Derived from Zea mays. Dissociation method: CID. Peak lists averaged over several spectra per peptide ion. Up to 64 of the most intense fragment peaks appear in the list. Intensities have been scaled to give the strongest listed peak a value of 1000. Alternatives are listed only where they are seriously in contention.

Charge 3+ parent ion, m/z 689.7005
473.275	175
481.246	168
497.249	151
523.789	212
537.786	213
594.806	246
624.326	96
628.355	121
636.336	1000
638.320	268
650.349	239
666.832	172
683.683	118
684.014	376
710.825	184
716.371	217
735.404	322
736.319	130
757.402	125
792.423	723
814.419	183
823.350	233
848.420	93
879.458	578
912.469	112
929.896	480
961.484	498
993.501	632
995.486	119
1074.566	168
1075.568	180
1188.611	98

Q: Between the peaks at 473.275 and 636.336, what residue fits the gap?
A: gap=163.061; residue=tyrosine (Y); residue mass=163.063

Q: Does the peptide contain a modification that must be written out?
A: Negative.

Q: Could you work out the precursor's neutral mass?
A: 2066.080 Da, from (m/z − 1.00728) × 3.

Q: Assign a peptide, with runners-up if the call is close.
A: KKEEIEGFINSGVYQVAR
Probability correct: 99%

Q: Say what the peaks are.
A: y4+ 473.275 | y5+ 636.336 | y6+ 735.404 | y7+ 792.423 | y8+ 879.458 | y9+ 993.501 | y9++ 497.249 | b5+ 628.355 | b6+ 757.402 | b7+ 814.419 | b8+ 961.484 | b8++ 481.246 | b9+ 1074.566 | b9++ 537.786 | b10+ 1188.611 | b10++ 594.806 | b11++ 638.320 | b12++ 666.832 | b13++ 716.371 | p-H2O+++ 683.683 | p-NH3+++ 684.014 | b9+ isotope 1075.568

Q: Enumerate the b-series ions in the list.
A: b5, b6, b7, b8, b9, b10, b11, b12 and b13.